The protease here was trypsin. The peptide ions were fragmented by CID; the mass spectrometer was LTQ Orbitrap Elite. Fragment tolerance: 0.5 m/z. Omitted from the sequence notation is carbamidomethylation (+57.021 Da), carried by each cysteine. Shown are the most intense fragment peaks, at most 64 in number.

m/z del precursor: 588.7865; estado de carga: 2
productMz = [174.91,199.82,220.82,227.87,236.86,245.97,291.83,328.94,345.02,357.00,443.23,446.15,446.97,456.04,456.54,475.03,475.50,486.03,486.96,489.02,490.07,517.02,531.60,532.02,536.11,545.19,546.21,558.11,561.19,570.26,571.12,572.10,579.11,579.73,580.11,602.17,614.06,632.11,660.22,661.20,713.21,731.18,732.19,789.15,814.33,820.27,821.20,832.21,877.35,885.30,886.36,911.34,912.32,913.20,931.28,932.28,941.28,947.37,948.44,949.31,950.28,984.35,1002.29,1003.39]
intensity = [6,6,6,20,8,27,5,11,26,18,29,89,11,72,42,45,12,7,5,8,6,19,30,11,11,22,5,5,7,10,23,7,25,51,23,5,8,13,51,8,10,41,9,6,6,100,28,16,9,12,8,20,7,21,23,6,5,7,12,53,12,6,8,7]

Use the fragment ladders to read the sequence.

Precursor at m/z 588.7865 and 2+, hence neutral mass 1175.558 Da.

Take water plus a proton (19.018) as the start and read the y series from the C-terminus:
y1 174.91: +155.89 = R
y2 245.97: +71.06 = A
y3 345.02: +99.05 = V
y4 446.15: +101.13 = T
y5 545.19: +99.04 = V
y6 660.22: +115.03 = D
y7 820.27: +160.05 = C(+57.02)
y8 949.31: +129.04 = E
The last y ion falls 227.26 short of MH+, which corresponds to perhaps A + R, or K/Q + V, or L/I + N (order unknown)

b series read N-terminus first; origin at a proton (1.007):
b? 357.00: +355.99 = an unresolved gap
b? 517.02: +160.02 = C(+57.02)
b? 632.11: +115.09 = D
b? 731.18: +99.07 = V
b? 832.21: +101.03 = T
b? 931.28: +99.07 = V
b? 1002.29: +71.01 = A
Step from the last b ion to MH+ less water: 156.27 = R

These steps get as far as [227.26 Da]ECDVTVAR, leaving the gaps open.

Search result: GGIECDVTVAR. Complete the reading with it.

227.26: GGI, 227.127 by calculation
Its calculated mass is 1175.560 Da, and the precursor gives 1175.558.

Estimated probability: 99%
Identified fragments:
| m/z | ion |
|---|---|
| 174.91 | y1 |
| 245.97 | y2 |
| 345.02 | y3 |
| 357.00 | b4 |
| 446.15 | y4 |
| 446.97 | y4 isotope |
| 475.03 | y8 2+ |
| 489.02 | a5 |
| 517.02 | b5 |
| 531.60 | y9 2+ |
| 545.19 | y5 |
| 546.21 | y5 isotope |
| 579.73 | p-H2O 2+ |
| 614.06 | b6-H2O |
| 632.11 | b6 |
| 660.22 | y6 |
| 661.20 | y6 isotope |
| 713.21 | b7-H2O |
| 731.18 | b7 |
| 732.19 | b7 isotope |
| 814.33 | b8-H2O |
| 820.27 | y7 |
| 821.20 | y7 isotope |
| 832.21 | b8 |
| 913.20 | b9-H2O |
| 931.28 | b9 |
| 949.31 | y8 |
| 950.28 | y8 isotope |
| 984.35 | b10-H2O |
| 1002.29 | b10 |
| 1003.39 | b10 isotope |